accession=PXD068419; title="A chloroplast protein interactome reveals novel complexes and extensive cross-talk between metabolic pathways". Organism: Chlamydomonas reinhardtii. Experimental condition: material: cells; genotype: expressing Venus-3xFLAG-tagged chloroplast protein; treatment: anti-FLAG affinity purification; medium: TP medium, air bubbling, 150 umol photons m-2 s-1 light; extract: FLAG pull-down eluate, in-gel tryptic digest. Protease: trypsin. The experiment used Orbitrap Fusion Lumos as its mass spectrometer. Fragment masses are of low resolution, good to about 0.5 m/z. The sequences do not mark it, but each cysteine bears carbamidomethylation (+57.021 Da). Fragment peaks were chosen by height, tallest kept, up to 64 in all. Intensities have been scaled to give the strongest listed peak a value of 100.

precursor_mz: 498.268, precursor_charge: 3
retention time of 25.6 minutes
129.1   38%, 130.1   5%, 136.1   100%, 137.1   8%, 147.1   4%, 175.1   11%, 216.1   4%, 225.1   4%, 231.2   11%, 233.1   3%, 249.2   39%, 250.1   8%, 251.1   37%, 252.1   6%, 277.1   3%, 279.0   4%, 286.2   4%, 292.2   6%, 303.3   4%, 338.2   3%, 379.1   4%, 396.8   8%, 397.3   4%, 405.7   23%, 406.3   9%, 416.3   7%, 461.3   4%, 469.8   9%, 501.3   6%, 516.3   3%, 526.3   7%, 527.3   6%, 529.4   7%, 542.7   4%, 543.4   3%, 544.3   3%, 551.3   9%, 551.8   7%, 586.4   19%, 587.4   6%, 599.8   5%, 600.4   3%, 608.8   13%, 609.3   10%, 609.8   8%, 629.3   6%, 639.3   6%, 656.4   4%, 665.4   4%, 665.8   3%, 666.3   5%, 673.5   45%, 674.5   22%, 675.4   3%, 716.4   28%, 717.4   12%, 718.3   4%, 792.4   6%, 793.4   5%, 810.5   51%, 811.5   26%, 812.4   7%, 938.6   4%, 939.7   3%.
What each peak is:
mz,ion
136.1,immonium Y
810.5,y7
673.5,y6
249.2,a2
811.5,y7 iso1
405.7,y7^2
674.5,y6 iso1
586.4,y5
608.8,y10^2
175.1,y1
551.3,y9^2
469.8,y8^2
416.3,y3
529.4,y4
587.4,y5 iso1
286.2,y2-NH3
938.6,y8
303.3,y2
277.1,b2
Likeliest peptide: YIDYKHSGLLQR
Posterior probability: 0.99
Explained intensity: 54% | Source protein: Small ribosomal subunit protein bS18c (rps18, O20032) | Location: 78-89 | Order not shown by the fragments: Y1-I2